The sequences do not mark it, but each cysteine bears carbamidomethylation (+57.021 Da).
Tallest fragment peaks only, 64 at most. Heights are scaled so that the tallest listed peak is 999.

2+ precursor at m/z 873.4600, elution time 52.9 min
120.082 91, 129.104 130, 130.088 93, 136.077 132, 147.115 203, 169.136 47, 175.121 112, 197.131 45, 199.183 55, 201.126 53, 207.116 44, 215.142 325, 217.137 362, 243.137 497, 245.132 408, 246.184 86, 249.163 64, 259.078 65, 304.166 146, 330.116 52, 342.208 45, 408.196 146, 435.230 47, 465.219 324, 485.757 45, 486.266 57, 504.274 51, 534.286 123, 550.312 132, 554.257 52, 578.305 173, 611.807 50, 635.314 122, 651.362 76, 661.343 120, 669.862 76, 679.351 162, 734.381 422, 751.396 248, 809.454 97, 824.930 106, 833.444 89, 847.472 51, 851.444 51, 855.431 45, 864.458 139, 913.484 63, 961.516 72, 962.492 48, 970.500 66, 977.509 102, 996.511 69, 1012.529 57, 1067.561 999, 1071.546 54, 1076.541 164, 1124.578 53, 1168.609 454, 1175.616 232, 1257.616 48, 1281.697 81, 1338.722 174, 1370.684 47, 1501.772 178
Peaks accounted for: 175.121 (y1), 304.166 (y2), 734.381 (y6), 833.444 (y7), 970.500 (y8), 485.757 (y8²⁺), 1067.561 (y9), 534.286 (y9²⁺), 1168.609 (y10), 1281.697 (y11), 1338.722 (y12), 669.862 (y12²⁺), 1501.772 (y13), 751.396 (y13²⁺), 824.930 (y14²⁺), 245.132 (b2), 408.196 (b3), 465.219 (b4), 578.305 (b5), 679.351 (b6), 1012.529 (b9), 661.343 (b6-H2O), 217.137 (a2), 550.312 (a5), 651.362 (a6), 864.458 (precursor-H2O²⁺), 197.131 (internal IT-H2O), 215.142 (internal IT), 243.137 (internal LE), 435.230 (internal YGIT), 120.082 (imm(F)), 136.077 (imm(Y))
Putative peptide: PFYGITPHVSTLEER
Certainty: 99%
Also possible: none
Modifications: none; Elemental formula: C80H120N20O24; Mass error: +15.5 ppm; Intensity explained: 73%; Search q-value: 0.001; Peptide ends: one end was not made by the enzyme

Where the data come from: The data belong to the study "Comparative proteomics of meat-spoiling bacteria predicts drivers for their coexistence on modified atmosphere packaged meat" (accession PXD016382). Recorded for this sample: material: bacterial cells; medium: meat simulation medium; time: exponential growth phase. Digestion protease: trypsin. Acquisition details: instrument Q Exactive HF-X, fragmentation HCD.